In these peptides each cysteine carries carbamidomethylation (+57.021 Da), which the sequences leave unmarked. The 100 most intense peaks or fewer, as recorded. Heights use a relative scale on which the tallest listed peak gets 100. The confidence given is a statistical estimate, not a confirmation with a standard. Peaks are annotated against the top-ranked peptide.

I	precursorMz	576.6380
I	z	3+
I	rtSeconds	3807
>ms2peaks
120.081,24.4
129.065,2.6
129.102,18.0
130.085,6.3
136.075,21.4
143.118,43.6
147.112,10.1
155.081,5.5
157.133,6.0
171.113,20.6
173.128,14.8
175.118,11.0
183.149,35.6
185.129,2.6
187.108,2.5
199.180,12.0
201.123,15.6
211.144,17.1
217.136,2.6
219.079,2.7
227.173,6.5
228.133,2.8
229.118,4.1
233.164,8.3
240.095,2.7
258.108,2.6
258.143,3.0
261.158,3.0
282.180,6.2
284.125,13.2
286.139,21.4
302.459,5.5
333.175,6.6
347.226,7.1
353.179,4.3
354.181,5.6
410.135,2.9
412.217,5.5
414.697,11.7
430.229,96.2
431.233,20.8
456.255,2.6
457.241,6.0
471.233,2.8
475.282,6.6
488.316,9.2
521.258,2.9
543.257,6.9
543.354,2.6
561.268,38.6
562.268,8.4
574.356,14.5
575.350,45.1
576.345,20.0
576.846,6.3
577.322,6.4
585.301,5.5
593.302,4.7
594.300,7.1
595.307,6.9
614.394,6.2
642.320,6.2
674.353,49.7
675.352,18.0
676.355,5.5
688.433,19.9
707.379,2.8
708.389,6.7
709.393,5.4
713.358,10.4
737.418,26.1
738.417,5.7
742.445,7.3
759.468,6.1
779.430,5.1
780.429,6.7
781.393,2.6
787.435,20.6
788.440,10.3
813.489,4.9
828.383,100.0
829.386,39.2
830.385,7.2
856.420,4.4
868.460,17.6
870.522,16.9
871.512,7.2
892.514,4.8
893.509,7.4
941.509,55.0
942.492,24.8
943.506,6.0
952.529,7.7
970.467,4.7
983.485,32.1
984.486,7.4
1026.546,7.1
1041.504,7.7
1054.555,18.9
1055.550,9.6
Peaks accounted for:
m/z 828.383: b8
m/z 430.229: y4
m/z 674.353: y6
m/z 829.386: b8 isotope
m/z 561.268: y5
m/z 431.233: y4 isotope
m/z 787.435: y7
m/z 1054.555: b10
m/z 675.352: y6 isotope
m/z 129.102: y1-H2O
m/z 284.125: internal PGE
m/z 414.697: b8 2+
m/z 713.358: b7
m/z 788.440: y7 isotope
m/z 147.112: y1
m/z 1055.550: b10 isotope
m/z 562.268: y5 isotope
m/z 830.385: b8 2nd isotope
m/z 543.257: y5-H2O
m/z 333.175: y3
m/z 130.085: y1-NH3
m/z 642.320: b6
m/z 157.133: a2
m/z 585.301: b5
m/z 676.355: y6 2nd isotope
m/z 412.217: y4-H2O
m/z 258.143: y2-H2O
m/z 471.233: b9 2+
m/z 240.095: internal EGA-H2O
m/z 258.108: internal EGA
m/z 456.255: b4
m/z 185.129: b2
Potential peptides:
  ALRDEGADLLIMPGEK 0.99
Modifications: none
Monoisotopic mass: 1726.8924 Da
Mass error: -0.1 ppm
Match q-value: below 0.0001
Source protein: Transferrin (A0A7M7QMN1)
Neutral mass: 1726.892 Da
Stretches of unproven order: A1-L2, R3-D4, G14-E15

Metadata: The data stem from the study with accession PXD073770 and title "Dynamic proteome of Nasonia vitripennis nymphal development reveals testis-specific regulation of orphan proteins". The sample is from Nasonia vitripennis. Proteins were digested with trypsin. The peptides were measured on Q Exactive HF.